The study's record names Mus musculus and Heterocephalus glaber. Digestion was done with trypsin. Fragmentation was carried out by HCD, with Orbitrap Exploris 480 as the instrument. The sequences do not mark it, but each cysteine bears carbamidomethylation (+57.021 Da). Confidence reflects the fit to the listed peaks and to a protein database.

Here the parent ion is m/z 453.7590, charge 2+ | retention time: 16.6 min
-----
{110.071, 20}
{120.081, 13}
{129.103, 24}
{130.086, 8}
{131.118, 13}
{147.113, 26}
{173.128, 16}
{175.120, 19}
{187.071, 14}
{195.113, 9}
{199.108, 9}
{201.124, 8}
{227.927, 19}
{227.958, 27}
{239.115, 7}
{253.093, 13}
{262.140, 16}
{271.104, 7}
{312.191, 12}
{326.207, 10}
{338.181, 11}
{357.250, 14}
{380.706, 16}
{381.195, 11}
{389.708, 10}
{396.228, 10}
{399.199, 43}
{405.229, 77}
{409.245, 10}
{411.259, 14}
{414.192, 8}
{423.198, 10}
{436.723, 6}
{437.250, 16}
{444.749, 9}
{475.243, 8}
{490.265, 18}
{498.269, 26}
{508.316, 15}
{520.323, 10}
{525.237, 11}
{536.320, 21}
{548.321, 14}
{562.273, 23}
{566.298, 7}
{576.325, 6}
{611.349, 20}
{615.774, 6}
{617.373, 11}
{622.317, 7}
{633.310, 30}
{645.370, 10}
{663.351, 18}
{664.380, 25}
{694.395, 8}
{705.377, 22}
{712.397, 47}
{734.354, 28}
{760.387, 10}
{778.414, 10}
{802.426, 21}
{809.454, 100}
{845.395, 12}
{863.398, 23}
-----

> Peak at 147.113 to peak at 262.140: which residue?
The observed gap, 115.027, agrees with the residue mass of aspartate (D), 115.027.

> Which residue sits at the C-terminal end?
K (lysine).

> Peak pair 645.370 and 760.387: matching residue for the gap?
The spacing comes out at 115.017. That corresponds to aspartate (D), residue mass 115.027.

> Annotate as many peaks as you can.
ion	m/z
y7	809.454
y7(2+)	405.229
y6	712.397
y3	399.199
y4	498.269
y1	147.113
y1-H2O	129.103
y5	611.349
imm H	110.071
PTIVHD internal	663.351
y2	262.140
b7(2+)	380.706
b5	508.316
PTIV internal	411.259
PTIVH internal	548.321
HD internal	253.093
PTI internal	312.191
a6	617.373
y3-H2O	381.195
b4	409.245
b6	645.370
b7	760.387
y7-H2O(2+)	396.228
PT internal	199.108
p-H2O(2+)	444.749
b2	195.113
y1-NH3	130.086
y6-H2O	694.395

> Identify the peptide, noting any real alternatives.
PPTIVHDK
Certainty: probable, 90%
Close rivals: none

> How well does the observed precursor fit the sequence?
The calculated m/z is 453.7558, so the error is +7.0 ppm.

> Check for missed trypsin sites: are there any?
Zero missed sites.